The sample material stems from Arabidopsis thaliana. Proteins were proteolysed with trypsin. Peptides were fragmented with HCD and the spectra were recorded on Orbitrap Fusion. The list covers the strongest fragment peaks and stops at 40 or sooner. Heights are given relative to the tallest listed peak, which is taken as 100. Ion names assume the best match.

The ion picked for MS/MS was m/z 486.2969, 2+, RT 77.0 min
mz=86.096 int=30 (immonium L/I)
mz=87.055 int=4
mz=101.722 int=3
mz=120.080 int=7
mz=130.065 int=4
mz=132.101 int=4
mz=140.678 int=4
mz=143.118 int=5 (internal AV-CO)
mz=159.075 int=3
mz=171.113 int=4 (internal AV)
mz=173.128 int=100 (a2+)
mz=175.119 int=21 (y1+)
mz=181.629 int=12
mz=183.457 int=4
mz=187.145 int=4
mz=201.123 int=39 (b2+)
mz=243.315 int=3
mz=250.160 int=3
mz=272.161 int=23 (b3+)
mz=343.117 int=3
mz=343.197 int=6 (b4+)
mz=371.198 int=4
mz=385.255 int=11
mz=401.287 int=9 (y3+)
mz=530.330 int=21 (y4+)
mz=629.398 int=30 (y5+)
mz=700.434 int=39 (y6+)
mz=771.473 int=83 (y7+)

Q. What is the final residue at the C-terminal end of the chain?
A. Arginine (R)

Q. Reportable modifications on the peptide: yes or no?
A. No modifications to list.

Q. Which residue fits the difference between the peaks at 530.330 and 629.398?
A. They sit 99.068 apart, and that matches valine (V) (residue mass 99.068).

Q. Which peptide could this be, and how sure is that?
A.
1) SLAAVELLR - 0.99

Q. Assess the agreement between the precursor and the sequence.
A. Calculation gives m/z 486.2978, hence an error of -1.9 ppm.

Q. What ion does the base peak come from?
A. m/z 173.128 is identified as a2+, representing the first 2 residues (SL), charge 1+, minus CO.

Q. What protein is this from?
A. (thale cress) hypothetical protein (AN1_LOCUS9423, A0A5S9X2M9), residues 155 to 163; the same sequence is also encoded elsewhere (other genes: 3).

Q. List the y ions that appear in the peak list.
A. y1, y3, y4, y5, y6 and y7.